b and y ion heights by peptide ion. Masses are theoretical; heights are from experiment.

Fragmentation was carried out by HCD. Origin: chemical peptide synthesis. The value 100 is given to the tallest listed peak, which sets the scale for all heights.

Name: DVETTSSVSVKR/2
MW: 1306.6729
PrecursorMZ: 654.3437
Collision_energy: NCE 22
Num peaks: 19
175.119 14 y1
215.103 39 b2
303.214 10 y2
344.145 28 b3
402.282 4 y3
432.251 4 y8++
445.193 19 b4
482.775 39 y9++
489.314 20 y4
546.241 5 b5
547.296 100 y10++
588.383 12 y5
596.830 44 y11++
675.415 23 y6
762.447 39 y7
819.373 2 b8
863.495 35 y8
964.542 34 y9
1093.585 21 y10

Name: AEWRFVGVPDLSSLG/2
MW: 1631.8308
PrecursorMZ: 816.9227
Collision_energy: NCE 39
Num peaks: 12
189.123 24 y2
201.087 5 b2
276.155 3 y3
387.166 4 b3
543.267 28 b4
688.351 6 y7
690.336 14 b5
789.404 13 b6
846.426 60 b7
945.494 100 b8
1157.574 92 b10
1357.690 3 b12

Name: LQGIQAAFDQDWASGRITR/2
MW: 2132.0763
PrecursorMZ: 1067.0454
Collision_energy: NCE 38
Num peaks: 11
175.119 33 y1
242.150 58 b2
276.167 8 y2
299.171 100 b3
389.251 9 y3
412.255 7 b4
595.307 25 y10++
689.405 4 y6
760.442 4 y7
946.522 41 y8
1189.607 14 y10

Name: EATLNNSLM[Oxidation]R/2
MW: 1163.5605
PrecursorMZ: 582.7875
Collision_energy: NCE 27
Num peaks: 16
175.119 18 y1
201.087 12 b2
302.135 25 b3
322.154 10 y2
375.682 6 y6++
415.219 3 b4
432.224 13 y7++
435.238 12 y3
482.748 22 y8++
518.266 9 y9++
522.270 31 y4
529.262 2 b5
636.313 55 y5
750.356 100 y6
863.440 57 y7
964.488 21 y8

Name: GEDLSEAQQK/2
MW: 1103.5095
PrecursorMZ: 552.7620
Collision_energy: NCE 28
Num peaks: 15
147.113 9 y1
187.071 37 b2
275.171 9 y2
302.098 66 b3
403.230 5 y3
415.182 9 b4
459.730 4 y8++
474.267 19 y4
502.214 4 b5
524.251 3 y9++
603.310 24 y5
690.342 100 y6
803.426 21 y7
918.453 46 y8
958.411 2 b9

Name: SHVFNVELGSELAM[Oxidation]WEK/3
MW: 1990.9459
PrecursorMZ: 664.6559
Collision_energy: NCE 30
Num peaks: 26
147.113 22 y1
225.098 28 b2
276.155 5 y2
324.167 26 b3
342.677 4 b6++
397.199 4 y6++
407.198 9 b7++
462.235 27 y3
471.235 14 b4
492.251 4 b9++
505.237 3 y8++
585.278 60 b5
609.270 20 y4
656.830 6 b12++
680.307 66 y5
684.346 73 b6
793.391 47 y6
813.389 100 b7
922.434 17 y7
923.427 12 b16++
926.473 17 b8
983.495 12 b9
1009.466 16 y8
1066.487 46 y9
1179.571 14 y10
1199.569 6 b11